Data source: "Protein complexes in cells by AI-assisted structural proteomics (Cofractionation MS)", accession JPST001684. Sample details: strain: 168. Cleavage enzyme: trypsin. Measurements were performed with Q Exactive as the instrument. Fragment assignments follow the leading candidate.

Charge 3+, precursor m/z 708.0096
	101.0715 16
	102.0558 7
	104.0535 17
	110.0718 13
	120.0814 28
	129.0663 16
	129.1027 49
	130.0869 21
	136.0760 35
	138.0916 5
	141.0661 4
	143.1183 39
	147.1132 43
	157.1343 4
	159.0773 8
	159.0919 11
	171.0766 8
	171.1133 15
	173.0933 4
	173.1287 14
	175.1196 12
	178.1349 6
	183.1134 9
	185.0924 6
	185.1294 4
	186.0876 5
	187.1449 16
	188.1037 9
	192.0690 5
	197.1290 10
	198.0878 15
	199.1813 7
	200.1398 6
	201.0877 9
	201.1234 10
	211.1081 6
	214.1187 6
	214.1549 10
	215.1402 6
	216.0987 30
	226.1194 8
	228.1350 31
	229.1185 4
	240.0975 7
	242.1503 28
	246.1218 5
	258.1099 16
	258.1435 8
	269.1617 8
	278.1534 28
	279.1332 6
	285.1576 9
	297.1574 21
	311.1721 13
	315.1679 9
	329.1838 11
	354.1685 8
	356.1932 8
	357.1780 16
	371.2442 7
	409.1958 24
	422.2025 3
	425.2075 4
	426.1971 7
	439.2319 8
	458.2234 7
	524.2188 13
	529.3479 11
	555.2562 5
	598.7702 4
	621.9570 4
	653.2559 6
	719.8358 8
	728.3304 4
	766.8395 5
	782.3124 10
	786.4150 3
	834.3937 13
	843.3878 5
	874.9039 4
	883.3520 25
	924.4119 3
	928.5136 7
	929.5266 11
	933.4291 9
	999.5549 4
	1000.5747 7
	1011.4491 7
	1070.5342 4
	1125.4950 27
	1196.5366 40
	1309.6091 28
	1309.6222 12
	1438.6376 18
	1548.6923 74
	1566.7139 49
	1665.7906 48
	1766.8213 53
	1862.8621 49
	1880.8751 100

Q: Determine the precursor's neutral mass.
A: 2121.007 Da, found by subtracting 1.00728 from the m/z and multiplying the difference by 3.

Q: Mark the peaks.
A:
y1 147.1132
y2 278.1534
y3 409.1958
y4 524.2188
y5 653.2559
y6 782.3124
y7 883.3520
y8 1011.4491
y9 1125.4950
y10 1196.5366
y10^2+ 598.7702
y11 1309.6091
y12 1438.6376
y12^2+ 719.8358
y13 1566.7139
y14 1665.7906
y15 1766.8213
y16 1880.8751
b2 129.0663
b3 242.1503
b4 356.1932
y1-H2O 129.1027
y1-NH3 130.0869
y13-H2O 1548.6923
y15-H2O^2+ 874.9039
y16-H2O 1862.8621
b5-H2O 439.2319
a2 101.0715
a3 214.1549
internal-GI-CO 143.1183
internal-LA-CO 157.1343
internal-GI 171.1133
internal-TV-CO 173.1287
internal-TV-H2O 183.1134
internal-LA 185.1294
internal-AN 186.0876
internal-NT-CO 188.1037
internal-NT-H2O 198.0878
internal-IN-CO 200.1398
internal-TV 201.1234
internal-NT 216.0987
internal-IN 228.1350
internal-QE-H2O 240.0975
internal-QE 258.1099
internal-GIN 285.1576
internal-NTV-H2O 297.1574
internal-INT-H2O 311.1721
internal-NTV 315.1679
internal-INT 329.1838
internal-VQE 357.1780
internal-TVQE 458.2234
imm(E) 102.0558
imm(M) 104.0535

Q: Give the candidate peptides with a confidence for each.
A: AGINTVQELANKTEEDMMK
P(correct): 99%

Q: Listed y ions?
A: y1, y2, y3, y4, y5, y6, y7, y8, y9, y10, y11, y12, y13, y14, y15 and y16.

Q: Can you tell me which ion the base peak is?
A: The peak at m/z 1880.8751 belongs to y16, i.e. the last 16 residues (NTVQELANKTEEDMMK), charge 1+.

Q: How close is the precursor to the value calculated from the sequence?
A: That is an error of -0.6 ppm, since the calculated m/z is 708.0100.